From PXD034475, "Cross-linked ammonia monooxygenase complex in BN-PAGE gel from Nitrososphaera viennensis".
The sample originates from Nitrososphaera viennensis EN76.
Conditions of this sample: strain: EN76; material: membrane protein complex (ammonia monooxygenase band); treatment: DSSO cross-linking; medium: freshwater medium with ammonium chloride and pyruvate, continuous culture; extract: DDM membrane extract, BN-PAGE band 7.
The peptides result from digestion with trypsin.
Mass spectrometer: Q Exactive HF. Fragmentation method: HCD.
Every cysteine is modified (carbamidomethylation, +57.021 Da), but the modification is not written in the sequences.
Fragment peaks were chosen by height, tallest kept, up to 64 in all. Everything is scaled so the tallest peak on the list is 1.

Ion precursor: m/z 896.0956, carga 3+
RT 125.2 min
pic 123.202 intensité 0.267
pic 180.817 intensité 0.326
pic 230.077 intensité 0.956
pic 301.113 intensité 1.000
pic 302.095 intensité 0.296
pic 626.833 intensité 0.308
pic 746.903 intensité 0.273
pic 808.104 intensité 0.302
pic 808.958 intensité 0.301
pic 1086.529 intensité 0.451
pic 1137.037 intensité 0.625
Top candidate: NDASAFRIYSM(+15.99)VCLHLWCLWK
Confidence: 60%
Could also be: another sequence or form [40%]
Precursor neutral mass: 2685.265 Da
Peak labels: 230.077 [b2]; 301.113 [b3]